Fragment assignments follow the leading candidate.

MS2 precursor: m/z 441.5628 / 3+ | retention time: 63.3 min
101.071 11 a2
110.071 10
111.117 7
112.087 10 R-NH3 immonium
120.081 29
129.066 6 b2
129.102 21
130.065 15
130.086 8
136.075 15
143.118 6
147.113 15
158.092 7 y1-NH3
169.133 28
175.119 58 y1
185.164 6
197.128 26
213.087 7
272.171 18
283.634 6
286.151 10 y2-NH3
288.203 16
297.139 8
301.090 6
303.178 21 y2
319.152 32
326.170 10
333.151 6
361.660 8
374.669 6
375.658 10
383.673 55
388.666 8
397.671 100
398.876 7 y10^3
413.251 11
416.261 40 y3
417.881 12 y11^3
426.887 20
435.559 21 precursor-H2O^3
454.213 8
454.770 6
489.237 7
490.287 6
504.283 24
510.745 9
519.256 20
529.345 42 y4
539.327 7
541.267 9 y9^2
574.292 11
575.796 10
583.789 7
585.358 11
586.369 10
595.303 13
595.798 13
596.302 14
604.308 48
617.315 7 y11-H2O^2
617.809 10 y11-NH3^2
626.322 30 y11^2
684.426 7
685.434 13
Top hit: AGINTVAELLQR with a calcium ion in place of two protons (+37.947 Da); the site is not settled
P(correct): 90%
Neutral mass: 1321.667 Da

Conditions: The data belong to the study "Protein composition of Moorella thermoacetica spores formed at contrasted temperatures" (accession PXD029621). The material is from Moorella thermoacetica ATCC 39073. Sample details: strain: ATCC 39073; material: spores; treatment: sporulation at 55 °C; medium: meat liver agar; extract: total spore protein extract. Proteolytic enzyme: trypsin. The measurements used Exactive Plus as the mass spectrometer and HCD for fragmentation.